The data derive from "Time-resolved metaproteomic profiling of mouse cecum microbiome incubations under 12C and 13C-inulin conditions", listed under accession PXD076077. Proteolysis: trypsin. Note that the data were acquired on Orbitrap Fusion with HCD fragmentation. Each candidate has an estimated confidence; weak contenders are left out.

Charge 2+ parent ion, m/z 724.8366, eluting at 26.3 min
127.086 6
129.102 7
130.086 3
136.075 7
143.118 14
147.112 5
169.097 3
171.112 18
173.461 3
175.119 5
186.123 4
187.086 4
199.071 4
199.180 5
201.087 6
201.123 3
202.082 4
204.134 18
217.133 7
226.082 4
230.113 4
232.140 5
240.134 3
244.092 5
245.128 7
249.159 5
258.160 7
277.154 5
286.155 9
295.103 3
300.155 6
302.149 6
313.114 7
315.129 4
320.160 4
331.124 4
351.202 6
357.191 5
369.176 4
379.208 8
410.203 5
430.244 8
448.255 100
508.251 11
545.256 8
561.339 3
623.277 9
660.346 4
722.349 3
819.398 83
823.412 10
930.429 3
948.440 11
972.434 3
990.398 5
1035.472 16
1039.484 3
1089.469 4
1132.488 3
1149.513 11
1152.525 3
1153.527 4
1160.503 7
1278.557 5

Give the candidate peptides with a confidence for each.
VAENSEPVDEFGR
Match probability: 99%

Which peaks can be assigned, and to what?
y1 (175.119) | y2 (232.140) | y3 (379.208) | y4 (508.251) | y5 (623.277) | y6 (722.349) | y7 (819.398) | y7^2+ (410.203) | y8 (948.440) | y9 (1035.472) | y10 (1149.513) | y11 (1278.557) | b2 (171.112) | b3 (300.155) | y8-18 (930.429) | y10-17 (1132.488) | a2 (143.118) | int ENS-18 (313.114) | int AEN (315.129) | int ENS (331.124)

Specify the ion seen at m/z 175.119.
What appears at m/z 175.119 is y1, namely the last residue (R), charge 1+.

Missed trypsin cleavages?
No missed sites.